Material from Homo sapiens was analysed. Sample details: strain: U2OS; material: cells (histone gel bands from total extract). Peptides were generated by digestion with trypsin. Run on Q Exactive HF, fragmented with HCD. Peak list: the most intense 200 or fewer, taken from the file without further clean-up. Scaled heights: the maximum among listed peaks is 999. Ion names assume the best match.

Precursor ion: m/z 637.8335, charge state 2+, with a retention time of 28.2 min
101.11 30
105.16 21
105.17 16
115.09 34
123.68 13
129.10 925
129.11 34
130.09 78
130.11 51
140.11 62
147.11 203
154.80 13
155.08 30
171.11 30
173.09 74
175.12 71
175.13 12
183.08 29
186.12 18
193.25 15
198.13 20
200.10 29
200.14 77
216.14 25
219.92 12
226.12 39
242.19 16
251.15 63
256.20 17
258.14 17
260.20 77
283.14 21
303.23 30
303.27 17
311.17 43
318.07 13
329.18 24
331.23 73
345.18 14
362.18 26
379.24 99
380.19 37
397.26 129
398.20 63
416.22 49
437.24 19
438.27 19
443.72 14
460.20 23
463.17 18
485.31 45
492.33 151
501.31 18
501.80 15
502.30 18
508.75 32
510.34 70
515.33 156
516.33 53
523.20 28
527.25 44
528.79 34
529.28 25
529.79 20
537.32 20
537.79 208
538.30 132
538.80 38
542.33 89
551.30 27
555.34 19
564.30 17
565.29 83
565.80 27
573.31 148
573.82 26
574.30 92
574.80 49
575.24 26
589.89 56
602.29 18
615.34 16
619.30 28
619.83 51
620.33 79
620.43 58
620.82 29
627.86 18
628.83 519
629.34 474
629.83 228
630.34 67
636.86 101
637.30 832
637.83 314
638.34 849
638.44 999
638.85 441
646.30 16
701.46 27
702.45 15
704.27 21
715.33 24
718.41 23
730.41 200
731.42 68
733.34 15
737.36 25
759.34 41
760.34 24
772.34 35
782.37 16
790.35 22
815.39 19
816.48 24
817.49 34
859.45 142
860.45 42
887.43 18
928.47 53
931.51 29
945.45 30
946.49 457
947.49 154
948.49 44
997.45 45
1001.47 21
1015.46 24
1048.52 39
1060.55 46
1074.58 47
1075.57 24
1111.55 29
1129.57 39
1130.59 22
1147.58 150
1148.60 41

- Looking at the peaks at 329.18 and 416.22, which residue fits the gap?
  Gap: 87.04 | Match: serine (S) | Residue mass: 87.03

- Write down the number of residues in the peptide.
  It has 12 residues.

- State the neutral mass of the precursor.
  1273.652 Da, which is the difference m/z − 1.00728 multiplied by 2.

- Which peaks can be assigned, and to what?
  immonium K = 101.11 | y1-18 = 129.10 | y1-17 = 130.09 | y1-18 isotope = 130.11 | y1 = 147.11 | internal GP = 155.08 | a2 = 173.09 | b2-18 = 183.08 | internal PQ-28 = 198.13 | internal AK = 200.14 | internal KS = 216.14 | internal PQ = 226.12 | y2-18 = 242.19 | y2 = 260.20 | internal GPQ = 283.14 | b3-18 = 311.17 | b3 = 329.18 | internal KSE = 345.18 | b4-18 = 398.20 | b4 = 416.22 | y4 = 485.31 | b5-18 = 527.25 | y10-18^2 = 528.79 | y10-17^2 = 529.28 | y10^2 = 537.79 | y10^2 isotope = 538.30 | y10^2 2nd isotope = 538.80 | y5 = 542.33 | y11^2 = 573.31 | prec-18^2 = 628.83 | prec-18^2 isotope = 629.34 | prec-18^2 2nd isotope = 629.83 | prec^2 = 637.83 | b7-18 = 715.33 | y7 = 730.41 | y7 isotope = 731.42 | b7 = 733.34 | b8-18 = 772.34 | b8 = 790.35 | y8 = 859.45 | y8 isotope = 860.45 | y9-18 = 928.47 | y9 = 946.49 | y9 isotope = 947.49 | y9 2nd isotope = 948.49 | b10-18 = 997.45 | b10 = 1015.46 | y10 = 1074.58

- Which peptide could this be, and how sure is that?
  EAKSETSGPQIK
Confidence in the match: very strong, 99%